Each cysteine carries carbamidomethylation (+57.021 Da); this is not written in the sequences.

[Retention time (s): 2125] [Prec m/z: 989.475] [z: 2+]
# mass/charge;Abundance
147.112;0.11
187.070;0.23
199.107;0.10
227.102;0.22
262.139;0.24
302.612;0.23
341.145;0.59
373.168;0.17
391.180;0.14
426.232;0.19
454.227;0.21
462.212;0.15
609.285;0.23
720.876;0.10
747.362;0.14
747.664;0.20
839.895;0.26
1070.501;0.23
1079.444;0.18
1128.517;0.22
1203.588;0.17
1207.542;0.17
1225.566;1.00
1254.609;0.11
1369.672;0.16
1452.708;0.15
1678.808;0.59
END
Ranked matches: {"DAIPENLPPLTADFAEDK plus a sodium ion in place of a proton (+21.982 Da), site not determined": "probable"}
Source protein: Albumin (ALB, P02769); Organism: Bos taurus; Observed mass: 1976.935 Da
Peak annotations:
147.112  y1
187.070  b2
199.107  internal-PE-28
227.102  internal-PE
262.139  y2
341.145  internal-PEN
373.168  y3-18
391.180  y3
454.227  internal-IPEN
462.212  y4
609.285  y5
839.895  y15^2
1128.517  y10
1207.542  y11-18
1225.566  y11
1369.672  b13
1452.708  y13
1678.808  y15

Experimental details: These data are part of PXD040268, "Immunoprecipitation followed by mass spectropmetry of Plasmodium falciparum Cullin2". The sample comes from Plasmodium falciparum 3D7. Recorded for this sample: material: asexual blood-stage parasites (saponin-isolated); genotype: PfCullin-2-cDDHA knock-in (HA-tagged); treatment: bait PfCullin-2-HA; extract: anti-HA immunoprecipitate. Proteolytic enzyme: trypsin. Instrument = Q Exactive HF; fragmentation = HCD.